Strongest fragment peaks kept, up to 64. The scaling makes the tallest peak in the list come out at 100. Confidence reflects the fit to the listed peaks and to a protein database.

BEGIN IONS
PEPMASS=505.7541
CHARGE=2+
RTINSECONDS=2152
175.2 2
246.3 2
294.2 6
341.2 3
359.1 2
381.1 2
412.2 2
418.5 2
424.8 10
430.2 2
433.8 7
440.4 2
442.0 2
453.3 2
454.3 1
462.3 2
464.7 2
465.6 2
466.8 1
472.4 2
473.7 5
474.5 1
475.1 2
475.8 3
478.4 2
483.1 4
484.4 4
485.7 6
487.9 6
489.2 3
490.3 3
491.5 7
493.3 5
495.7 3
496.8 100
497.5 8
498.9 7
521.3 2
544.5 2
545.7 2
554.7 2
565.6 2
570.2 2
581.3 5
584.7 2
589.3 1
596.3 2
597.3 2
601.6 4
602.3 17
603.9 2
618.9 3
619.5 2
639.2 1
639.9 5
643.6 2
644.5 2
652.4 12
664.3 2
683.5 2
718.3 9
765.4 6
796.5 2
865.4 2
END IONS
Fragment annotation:
246.3  b3
341.2  b4-18
424.8  y7-18^2+
433.8  y7^2+
496.8  parent-18^2+
581.3  y4
652.4  y5
765.4  y6
Assignment: SGTLAM(ox)TWK 65%; else SGTLAMTW(ox)K 30%
Precursor neutral mass: 1009.494 Da

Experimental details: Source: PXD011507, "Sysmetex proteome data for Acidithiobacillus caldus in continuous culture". Material from Acidithiobacillus caldus was analysed. The sample was digested using trypsin. These are CID spectra acquired on LTQ Orbitrap Elite. Fragments were measured at unit resolution, so match them within 0.5 m/z.